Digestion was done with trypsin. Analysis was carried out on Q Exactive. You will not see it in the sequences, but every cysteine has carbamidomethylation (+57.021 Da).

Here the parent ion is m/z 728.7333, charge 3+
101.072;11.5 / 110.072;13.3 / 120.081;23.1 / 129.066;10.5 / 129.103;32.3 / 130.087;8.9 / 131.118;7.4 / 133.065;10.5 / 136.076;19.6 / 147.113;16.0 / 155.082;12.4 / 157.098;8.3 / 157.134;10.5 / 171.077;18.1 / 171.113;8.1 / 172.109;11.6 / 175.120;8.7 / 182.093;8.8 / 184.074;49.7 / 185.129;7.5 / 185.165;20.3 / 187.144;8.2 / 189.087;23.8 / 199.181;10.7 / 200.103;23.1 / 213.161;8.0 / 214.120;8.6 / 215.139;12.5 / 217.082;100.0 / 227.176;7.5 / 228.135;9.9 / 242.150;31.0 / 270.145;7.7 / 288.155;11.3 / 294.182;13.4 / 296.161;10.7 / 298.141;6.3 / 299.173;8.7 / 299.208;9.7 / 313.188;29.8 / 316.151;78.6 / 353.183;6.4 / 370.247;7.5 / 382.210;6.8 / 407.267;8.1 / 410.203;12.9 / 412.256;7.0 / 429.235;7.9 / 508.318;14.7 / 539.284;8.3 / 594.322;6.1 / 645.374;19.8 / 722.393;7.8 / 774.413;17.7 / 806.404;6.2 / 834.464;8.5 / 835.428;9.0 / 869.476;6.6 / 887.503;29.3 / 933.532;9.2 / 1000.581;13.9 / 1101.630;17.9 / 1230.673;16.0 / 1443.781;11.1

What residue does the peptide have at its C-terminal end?
K, lysine.

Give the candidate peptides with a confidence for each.
TDVIQALGGVETILEHTLFK [high]

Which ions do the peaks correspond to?
- imm(Q), 101.072
- imm(H), 110.072
- imm(F), 120.081
- y1-H2O, 129.103
- y1-NH3, 130.087
- y1, 147.113
- internal-GV, 157.098
- internal-AL-CO, 157.134
- internal-LG, 171.113
- internal-QA-CO, 172.109
- internal-AL, 185.129
- internal-VI-CO, 185.165
- internal-TI-CO, 187.144
- a2, 189.087
- internal-IL-CO, 199.181
- internal-QA, 200.103
- internal-VI, 213.161
- internal-GGV, 214.120
- internal-TI, 215.139
- b2, 217.082
- internal-IL, 227.176
- internal-LGG, 228.135
- internal-IQ, 242.150
- a3, 288.155
- y2, 294.182
- b3-H2O, 298.141
- internal-ALGG, 299.173
- internal-IQA, 313.188
- b3, 316.151
- y3, 407.267
- internal-VIQA, 412.256
- b4, 429.235
- y4, 508.318
- b5-H2O, 539.284
- y5, 645.374
- y13 2+, 722.393
- y6, 774.413
- y7, 887.503
- y8, 1000.581
- y9, 1101.630
- y10, 1230.673
- y13, 1443.781

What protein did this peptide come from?
Pre-mRNA processing splicing factor 8 (NCU07832, Q7SBD3), residues 1510 to 1529.

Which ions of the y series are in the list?
y1, y2, y3, y4, y5, y6, y7, y8, y9, y10 and y13.

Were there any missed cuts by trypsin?
No, none.